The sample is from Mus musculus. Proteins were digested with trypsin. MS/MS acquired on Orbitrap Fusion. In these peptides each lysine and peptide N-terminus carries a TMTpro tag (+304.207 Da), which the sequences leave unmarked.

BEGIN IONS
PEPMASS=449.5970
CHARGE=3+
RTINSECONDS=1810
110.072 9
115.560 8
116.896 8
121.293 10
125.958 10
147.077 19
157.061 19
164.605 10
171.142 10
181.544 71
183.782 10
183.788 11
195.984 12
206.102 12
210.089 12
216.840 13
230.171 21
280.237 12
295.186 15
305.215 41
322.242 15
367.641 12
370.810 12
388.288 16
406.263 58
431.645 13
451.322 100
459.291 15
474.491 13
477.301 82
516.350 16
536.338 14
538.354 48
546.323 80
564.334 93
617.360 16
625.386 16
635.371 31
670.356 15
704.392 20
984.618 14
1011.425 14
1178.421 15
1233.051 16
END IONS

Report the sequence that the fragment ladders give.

Precursor m/z 449.5970 at 3+ works out to 1345.769 Da neutral mass.

With water plus a proton (19.018) as the starting point, the y ladder from the C-terminus reads:
y1 451.322: +432.304 = K(+304.21)
y2 538.354: +87.032 = S
y3 625.386: +87.032 = S
Intact peptide (MH+) less the final y ion: 721.39 = an unassigned stretch

Starting from a proton (1.007), the b series reads from the N-terminus:
b1 406.263: +405.256 = T with the terminal +304.21
b2 477.301: +71.038 = A
b3 564.334: +87.033 = S
b4 635.371: +71.037 = A

From b 635.371, y 625.386 and the neutral mass: 87.03 = S

The matching sequence is TASASSSK, which has a calculated mass of 1345.770 Da.

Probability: 0.99
Peak identities:
tag ion: 305.215
b1: 406.263
y1: 451.322
b2-H2O: 459.291
b2: 477.301
a3: 536.338
y2: 538.354
b3-H2O: 546.323
b3: 564.334
b4-H2O: 617.360
y3: 625.386
b4: 635.371
b5-H2O: 704.392